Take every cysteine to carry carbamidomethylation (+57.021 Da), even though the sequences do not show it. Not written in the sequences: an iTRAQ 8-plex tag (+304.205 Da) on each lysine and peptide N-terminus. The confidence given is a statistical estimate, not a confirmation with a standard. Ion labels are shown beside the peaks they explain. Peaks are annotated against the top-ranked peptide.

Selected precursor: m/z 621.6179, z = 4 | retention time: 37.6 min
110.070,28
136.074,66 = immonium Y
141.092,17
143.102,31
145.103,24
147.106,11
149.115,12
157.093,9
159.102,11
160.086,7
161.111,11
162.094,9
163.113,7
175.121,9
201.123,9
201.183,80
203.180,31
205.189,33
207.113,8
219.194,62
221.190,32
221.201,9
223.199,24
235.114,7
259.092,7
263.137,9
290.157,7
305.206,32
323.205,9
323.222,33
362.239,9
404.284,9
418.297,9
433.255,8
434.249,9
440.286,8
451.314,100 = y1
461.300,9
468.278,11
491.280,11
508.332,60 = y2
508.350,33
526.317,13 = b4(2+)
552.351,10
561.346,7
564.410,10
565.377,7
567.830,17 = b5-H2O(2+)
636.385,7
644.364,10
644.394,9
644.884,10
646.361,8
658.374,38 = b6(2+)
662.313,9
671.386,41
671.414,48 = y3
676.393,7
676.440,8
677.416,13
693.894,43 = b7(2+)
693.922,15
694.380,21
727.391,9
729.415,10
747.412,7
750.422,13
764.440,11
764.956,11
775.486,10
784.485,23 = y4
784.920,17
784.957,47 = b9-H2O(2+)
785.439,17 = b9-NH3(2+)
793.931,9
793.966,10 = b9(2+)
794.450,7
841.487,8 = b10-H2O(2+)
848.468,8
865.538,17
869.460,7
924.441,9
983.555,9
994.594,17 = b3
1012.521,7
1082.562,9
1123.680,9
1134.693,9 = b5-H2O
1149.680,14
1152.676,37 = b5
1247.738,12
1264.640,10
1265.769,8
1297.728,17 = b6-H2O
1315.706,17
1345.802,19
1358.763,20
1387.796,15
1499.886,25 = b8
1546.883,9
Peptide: KEQGTYALSLIYGK - confident
Modifications: only the fixed ones
Elemental formula: C93[13C]21H187N26[15N]3O31
Calculated monoisotopic mass: 2482.4563 Da
Matched intensity: 33%
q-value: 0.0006
Protein: Tyrosine-protein kinase (ZAP70, A0ABI7XBD1)
Location: 193-206

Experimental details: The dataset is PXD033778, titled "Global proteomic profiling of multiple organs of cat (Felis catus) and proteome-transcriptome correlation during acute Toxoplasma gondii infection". The biological material was derived from Felis catus. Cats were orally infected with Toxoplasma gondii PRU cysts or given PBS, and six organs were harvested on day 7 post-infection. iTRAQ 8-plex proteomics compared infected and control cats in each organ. Digestion was done with trypsin. The instrument used was TripleTOF 5600.